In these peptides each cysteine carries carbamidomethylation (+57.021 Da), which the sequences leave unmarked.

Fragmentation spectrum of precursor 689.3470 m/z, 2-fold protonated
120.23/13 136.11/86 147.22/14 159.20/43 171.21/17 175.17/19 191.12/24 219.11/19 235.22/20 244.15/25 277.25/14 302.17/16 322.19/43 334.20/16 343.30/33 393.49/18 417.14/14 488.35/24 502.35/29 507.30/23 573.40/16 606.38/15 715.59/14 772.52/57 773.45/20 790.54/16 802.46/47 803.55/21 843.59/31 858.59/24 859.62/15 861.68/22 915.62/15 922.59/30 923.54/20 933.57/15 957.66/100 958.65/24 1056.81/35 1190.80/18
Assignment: SAYVNAGNLANQR
Conf.: confident
PTMs: none
Monoisotopic mass: 1376.6797 Da
Precursor mass error: -0.2 ppm
Intensity explained: 52%
Backbone bonds with an ion: 8 of 12
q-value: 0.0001
Protein's organism: Deinococcus radiodurans
Order taken from the database: S1-A2, N8-L9, A10-Q12
Peak identities: imm(Y) = 136.11, b2 = 159.20, y1 = 175.17, b3 = 322.19, y4 = 488.35, a5 = 507.30, b6 = 606.38, y6 = 715.59, y7 = 772.52, y7 M+1 = 773.45, y8 = 843.59, a10 = 933.57, y9 = 957.66, y9 M+1 = 958.65, y10 = 1056.81

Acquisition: The proteins were cleaved with trypsin. Dissociation method: HCD. Fragment m/z values are accurate only to about 0.5.